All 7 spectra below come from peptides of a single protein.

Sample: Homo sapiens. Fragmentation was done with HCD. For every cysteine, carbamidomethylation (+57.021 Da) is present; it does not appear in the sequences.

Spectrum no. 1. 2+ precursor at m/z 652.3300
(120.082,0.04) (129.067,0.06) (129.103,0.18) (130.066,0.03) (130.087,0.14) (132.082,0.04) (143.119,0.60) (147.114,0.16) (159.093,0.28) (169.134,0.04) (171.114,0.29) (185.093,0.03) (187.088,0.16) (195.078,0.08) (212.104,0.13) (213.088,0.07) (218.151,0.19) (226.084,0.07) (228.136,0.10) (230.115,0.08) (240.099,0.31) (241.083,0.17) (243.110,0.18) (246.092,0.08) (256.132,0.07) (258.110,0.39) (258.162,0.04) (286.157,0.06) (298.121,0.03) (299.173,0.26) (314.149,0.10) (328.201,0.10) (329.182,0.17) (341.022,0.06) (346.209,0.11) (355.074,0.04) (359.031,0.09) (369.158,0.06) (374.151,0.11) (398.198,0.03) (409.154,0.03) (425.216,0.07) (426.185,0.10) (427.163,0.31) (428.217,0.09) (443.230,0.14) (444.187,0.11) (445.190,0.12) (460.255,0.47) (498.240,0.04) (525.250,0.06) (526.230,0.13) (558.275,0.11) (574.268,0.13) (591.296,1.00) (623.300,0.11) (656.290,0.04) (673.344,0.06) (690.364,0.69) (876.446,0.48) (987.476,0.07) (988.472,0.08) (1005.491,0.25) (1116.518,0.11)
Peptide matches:
  AVQEWVMNQAK, probability 0.99
Ion assignments: 147.114: y1 | 218.151: y2 | 346.209: y3 | 460.255: y4 | 591.296: y5 | 690.364: y6 | 876.446: y7 | 1005.491: y8 | 171.114: b2 | 299.173: b3 | 428.217: b4 | 129.103: y1-H2O | 130.087: y1-NH3 | 328.201: y3-H2O | 329.182: y3-NH3 | 443.230: y4-NH3 | 574.268: y5-NH3 | 673.344: y6-NH3 | 987.476: y8-H2O | 1116.518: y9-NH3 | 558.275: y9-H2O++ | 143.119: a2 | 228.136: int VQ | 230.115: int QE-CO | 240.099: int QE-H2O | 243.110: int NQ | 246.092: int MN | 258.110: int QE | 258.162: int WV-CO | 286.157: int WV | 314.149: int NQA | 374.151: int MNQ | 445.190: int MNQA | 159.093: imm(W) | 988.472: y8-H2O 13C

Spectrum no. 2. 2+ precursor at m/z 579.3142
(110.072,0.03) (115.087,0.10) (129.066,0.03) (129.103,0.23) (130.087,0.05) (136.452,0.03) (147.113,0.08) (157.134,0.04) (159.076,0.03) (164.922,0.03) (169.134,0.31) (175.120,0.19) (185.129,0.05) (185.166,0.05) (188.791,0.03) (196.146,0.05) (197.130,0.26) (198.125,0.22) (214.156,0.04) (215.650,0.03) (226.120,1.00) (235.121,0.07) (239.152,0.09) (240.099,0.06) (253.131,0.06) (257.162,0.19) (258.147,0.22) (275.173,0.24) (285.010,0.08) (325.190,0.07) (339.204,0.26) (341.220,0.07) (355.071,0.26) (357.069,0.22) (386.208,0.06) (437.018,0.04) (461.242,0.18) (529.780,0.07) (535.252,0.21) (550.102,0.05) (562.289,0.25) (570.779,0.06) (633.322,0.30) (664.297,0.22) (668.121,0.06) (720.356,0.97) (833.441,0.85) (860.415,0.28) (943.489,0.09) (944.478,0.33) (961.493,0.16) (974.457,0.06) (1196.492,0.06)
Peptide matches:
  VPQLSATGEQK, probability 0.99
Ion assignments: 147.113: y1 | 275.173: y2 | 461.242: y4 | 562.289: y5 | 633.322: y6 | 720.356: y7 | 833.441: y8 | 961.493: y9 | 529.780: y10++ | 197.130: b2 | 325.190: b3 | 129.103: y1-H2O | 130.087: y1-NH3 | 257.162: y2-H2O | 258.147: y2-NH3 | 386.208: y3-H2O | 943.489: y9-H2O | 944.478: y9-NH3 | 169.134: a2 | 159.076: int SA | 198.125: int PQ-CO | 226.120: int PQ | 339.204: int PQL

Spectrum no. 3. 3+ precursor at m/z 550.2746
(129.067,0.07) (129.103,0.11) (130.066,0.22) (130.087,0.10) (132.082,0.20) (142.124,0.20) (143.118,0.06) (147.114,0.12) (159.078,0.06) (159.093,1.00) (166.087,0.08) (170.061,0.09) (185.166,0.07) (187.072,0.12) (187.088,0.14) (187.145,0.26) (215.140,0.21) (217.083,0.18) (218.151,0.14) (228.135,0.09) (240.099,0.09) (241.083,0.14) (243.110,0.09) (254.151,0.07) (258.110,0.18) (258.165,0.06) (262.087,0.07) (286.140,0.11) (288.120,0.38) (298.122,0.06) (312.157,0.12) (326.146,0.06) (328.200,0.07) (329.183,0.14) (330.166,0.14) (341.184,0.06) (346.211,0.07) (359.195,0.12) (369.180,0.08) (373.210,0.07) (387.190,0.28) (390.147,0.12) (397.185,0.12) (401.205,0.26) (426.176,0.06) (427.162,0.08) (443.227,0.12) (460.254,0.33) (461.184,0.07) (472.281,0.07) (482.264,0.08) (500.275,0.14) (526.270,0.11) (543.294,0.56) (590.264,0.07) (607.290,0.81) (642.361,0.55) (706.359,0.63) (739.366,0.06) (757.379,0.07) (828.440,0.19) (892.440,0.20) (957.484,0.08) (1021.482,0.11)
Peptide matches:
  ITDAVQEWVM[+15.9949]NQAK, probability 0.99
Ion assignments: 147.114: y1 | 218.151: y2 | 346.211: y3 | 460.254: y4 | 607.290: y5 | 706.359: y6 | 892.440: y7 | 1021.482: y8 | 215.140: b2 | 330.166: b3 | 401.205: b4 | 500.275: b5 | 757.379: b7 | 129.103: y1-H2O | 130.087: y1-NH3 | 328.200: y3-H2O | 329.183: y3-NH3 | 443.227: y4-NH3 | 543.294: y5-CH4SO | 590.264: y5-NH3 | 642.361: y6-CH4SO | 828.440: y7-CH4SO | 957.484: y8-CH4SO | 312.157: b3-H2O | 482.264: b5-H2O | 739.366: b7-H2O | 187.145: a2 | 373.210: a4 | 472.281: a5 | 159.078: int DA-CO | 187.072: int DA | 217.083: int TD | 228.135: int VQ | 240.099: int QE-H2O | 243.110: int NQ | 258.110: int QE | 262.087: int M[+15.9949]N | 286.140: int DAV | 288.120: int TDA | 387.190: int TDAV | 390.147: int M[+15.9949]NQ | 461.184: int M[+15.9949]NQA | 159.093: imm(W)

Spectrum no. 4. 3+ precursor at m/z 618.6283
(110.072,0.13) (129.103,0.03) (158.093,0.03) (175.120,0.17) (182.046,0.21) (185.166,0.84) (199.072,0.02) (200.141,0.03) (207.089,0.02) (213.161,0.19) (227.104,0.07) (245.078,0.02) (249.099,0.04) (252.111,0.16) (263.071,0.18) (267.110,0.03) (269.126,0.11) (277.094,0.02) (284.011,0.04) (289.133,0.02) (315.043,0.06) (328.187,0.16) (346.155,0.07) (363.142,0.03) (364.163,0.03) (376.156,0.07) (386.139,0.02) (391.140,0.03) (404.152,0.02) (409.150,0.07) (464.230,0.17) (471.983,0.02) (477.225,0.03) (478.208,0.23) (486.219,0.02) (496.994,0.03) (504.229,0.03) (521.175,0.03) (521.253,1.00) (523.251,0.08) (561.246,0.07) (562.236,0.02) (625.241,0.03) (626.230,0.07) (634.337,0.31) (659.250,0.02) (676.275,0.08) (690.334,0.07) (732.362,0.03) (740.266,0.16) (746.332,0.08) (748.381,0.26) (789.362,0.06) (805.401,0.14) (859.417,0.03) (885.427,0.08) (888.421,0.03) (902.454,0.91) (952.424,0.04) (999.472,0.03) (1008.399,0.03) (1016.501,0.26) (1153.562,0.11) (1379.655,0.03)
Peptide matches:
  VIDM[+15.9949]PEHNPGNLGGTMR, probability 0.99
Ion assignments: 175.120: y1 | 464.230: y4 | 521.253: y5 | 634.337: y6 | 748.381: y7 | 805.401: y8 | 902.454: y9 | 1016.501: y10 | 1153.562: y11 | 1379.655: y13 | 690.334: y13++ | 213.161: b2 | 328.187: b3 | 952.424: b8 | 158.093: y1-NH3 | 289.133: y2-NH3 | 504.229: y5-NH3 | 885.427: y9-NH3 | 999.472: y10-NH3 | 888.421: b8-CH4SO | 185.166: a2 | 227.104: int PE | 249.099: int EH-H2O | 252.111: int HN | 263.071: int DM[+15.9949] | 267.110: int EH | 269.126: int NPG | 346.155: int PEH-H2O | 364.163: int PEH | 376.156: int IDM[+15.9949] | 478.208: int PEHN | 110.072: imm(H)

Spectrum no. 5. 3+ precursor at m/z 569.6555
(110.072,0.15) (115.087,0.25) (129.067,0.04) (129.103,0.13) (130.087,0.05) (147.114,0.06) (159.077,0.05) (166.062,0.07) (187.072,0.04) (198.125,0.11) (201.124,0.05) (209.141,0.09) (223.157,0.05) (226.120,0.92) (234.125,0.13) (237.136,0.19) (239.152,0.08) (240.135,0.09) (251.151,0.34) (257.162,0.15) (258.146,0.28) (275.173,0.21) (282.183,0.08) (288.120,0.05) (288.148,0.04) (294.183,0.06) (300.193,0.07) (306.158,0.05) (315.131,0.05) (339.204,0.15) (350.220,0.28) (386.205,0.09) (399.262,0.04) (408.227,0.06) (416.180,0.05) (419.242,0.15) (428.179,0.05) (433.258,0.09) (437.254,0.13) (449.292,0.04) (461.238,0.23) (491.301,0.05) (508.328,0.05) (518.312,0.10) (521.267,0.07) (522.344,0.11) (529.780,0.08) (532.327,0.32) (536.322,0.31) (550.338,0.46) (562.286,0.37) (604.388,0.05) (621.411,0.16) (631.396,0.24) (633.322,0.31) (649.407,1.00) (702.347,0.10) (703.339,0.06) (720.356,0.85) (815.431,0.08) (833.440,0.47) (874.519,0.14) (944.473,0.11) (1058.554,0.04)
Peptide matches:
  IHVSLVPQLSATGEQK, probability 0.99
Ion assignments: 147.114: y1 | 275.173: y2 | 461.238: y4 | 562.286: y5 | 633.322: y6 | 720.356: y7 | 833.440: y8 | 1058.554: y10 | 529.780: y10++ | 251.151: b2 | 350.220: b3 | 437.254: b4 | 550.338: b5 | 649.407: b6 | 874.519: b8 | 129.103: y1-H2O | 130.087: y1-NH3 | 257.162: y2-H2O | 258.146: y2-NH3 | 386.205: y3-H2O | 702.347: y7-H2O | 815.431: y8-H2O | 944.473: y9-NH3 | 521.267: y10-NH3++ | 419.242: b4-H2O | 532.327: b5-H2O | 631.396: b6-H2O | 223.157: a2 | 522.344: a5 | 621.411: a6 | 159.077: int SA | 187.072: int GE | 198.125: int PQ-CO | 201.124: int SL | 209.141: int HV-CO | 226.120: int PQ | 237.136: int HV | 282.183: int VSL-H2O | 288.120: int TGE | 300.193: int VSL | 315.131: int GEQ | 339.204: int PQL | 399.262: int VSLV | 416.180: int TGEQ | 110.072: imm(H)

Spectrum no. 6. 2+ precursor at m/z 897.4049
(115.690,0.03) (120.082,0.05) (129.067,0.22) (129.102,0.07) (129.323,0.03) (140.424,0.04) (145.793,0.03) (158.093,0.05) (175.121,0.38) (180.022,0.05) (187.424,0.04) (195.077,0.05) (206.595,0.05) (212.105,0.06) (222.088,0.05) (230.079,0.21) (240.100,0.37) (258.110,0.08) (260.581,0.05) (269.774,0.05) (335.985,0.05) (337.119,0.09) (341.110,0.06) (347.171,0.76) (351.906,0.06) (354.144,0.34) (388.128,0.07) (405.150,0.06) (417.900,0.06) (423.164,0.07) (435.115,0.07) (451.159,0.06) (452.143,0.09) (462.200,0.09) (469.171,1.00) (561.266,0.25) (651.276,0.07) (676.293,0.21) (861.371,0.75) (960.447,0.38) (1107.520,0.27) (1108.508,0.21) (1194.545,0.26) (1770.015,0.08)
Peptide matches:
  EQNDLSFVGQDVDGDR, probability 0.99
Ion assignments: 175.121: y1 | 347.171: y3 | 462.200: y4 | 561.266: y5 | 676.293: y6 | 861.371: y8 | 960.447: y9 | 1107.520: y10 | 1194.545: y11 | 258.110: b2 | 158.093: y1-NH3 | 240.100: b2-H2O | 354.144: b3-H2O | 469.171: b4-H2O | 230.079: int ND | 120.082: imm(F)

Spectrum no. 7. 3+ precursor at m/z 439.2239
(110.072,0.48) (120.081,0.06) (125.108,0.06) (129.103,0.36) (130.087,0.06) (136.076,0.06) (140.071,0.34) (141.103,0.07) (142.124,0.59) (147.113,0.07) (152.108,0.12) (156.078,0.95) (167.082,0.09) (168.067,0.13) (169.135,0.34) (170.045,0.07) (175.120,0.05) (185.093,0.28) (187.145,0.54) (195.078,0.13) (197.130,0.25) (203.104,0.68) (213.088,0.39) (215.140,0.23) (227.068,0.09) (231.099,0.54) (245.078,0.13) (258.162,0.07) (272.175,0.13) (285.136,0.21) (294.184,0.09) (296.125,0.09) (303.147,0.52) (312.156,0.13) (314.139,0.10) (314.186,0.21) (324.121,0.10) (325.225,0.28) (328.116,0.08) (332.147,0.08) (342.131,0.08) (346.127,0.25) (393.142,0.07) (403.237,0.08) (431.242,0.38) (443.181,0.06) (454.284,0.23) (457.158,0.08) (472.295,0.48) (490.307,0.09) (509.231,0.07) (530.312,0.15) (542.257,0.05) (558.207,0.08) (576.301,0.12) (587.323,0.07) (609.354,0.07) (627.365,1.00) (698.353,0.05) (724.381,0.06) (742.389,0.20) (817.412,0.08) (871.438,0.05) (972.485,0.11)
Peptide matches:
  ITETEDPVKFH, probability 0.99
Ion assignments: 156.078: y1 | 303.147: y2 | 431.242: y3 | 530.312: y4 | 627.365: y5 | 314.186: y5++ | 742.389: y6 | 871.438: y7 | 972.485: y8 | 215.140: b2 | 285.136: y2-H2O | 724.381: y6-H2O | 542.257: y9-H2O++ | 197.130: b2-H2O | 187.145: a2 | 312.156: int DPV | 324.121: int EDP-H2O | 325.225: int PVK | 328.116: int TED-H2O | 332.147: int TET | 342.131: int EDP | 346.127: int TED | 443.181: int TEDP | 472.295: int PVKF | 110.072: imm(H) | 120.081: imm(F)

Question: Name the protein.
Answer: CTP synthase 2 (CTPS2, Q9NRF8).

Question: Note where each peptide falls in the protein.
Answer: ITDAVQEWVMNQAK (117-130), AVQEWVMNQAK (120-130), IHVSLVPQLSATGEQK (178-193), VPQLSATGEQK (183-193), ITETEDPVKFH (345-355), VIDMPEHNPGNLGGTMR (433-449), EQNDLSFVGQDVDGDR (493-508).

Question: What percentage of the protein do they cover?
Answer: Together they cover 74 out of 586 residues (13%).